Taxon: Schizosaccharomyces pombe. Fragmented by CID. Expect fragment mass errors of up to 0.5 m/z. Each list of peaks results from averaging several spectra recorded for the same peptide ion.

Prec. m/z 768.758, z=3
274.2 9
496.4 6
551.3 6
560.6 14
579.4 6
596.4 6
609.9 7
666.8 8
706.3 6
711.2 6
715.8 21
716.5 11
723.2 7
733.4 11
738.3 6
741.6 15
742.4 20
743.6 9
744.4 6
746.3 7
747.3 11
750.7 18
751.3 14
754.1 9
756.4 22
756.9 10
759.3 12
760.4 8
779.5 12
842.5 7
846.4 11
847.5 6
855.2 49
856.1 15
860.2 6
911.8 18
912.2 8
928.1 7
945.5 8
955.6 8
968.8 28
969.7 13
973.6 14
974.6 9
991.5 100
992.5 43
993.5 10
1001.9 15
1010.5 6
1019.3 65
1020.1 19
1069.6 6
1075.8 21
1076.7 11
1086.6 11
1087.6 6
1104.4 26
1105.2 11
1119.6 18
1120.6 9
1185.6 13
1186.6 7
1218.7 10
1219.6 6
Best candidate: PGITNLYTLIVKPDQTFEVR, very high
Molecular formula: C106H170N26O31; Intensity explained: 65%; Bond coverage: 15 of 19
Matched peaks: y2 = 274.2, y8^2 = 496.4, y9^2 = 560.6, b6-17 = 579.4, b6 = 596.4, y10^2 = 609.9, y11^2 = 666.8, b13^2 = 706.3, y12^2 = 723.2, b7-17 = 742.4, b7-17 13C = 743.6, b7 = 759.3, y6 = 779.5, b8-18 = 842.5, y14^2 = 855.2, y15^2 = 911.8, b9-18 = 955.6, y16^2 = 968.8, b9 = 973.6, b9 13C = 974.6, y8 = 991.5, y8 13C = 992.5, y17^2 = 1019.3, b10-17 = 1069.6, y18^2 = 1075.8, b10 = 1086.6, b10 13C = 1087.6, y19^2 = 1104.4, y9 = 1119.6, y9 13C = 1120.6, b11 = 1185.6, b11 13C = 1186.6, y10 = 1218.7, y10 13C = 1219.6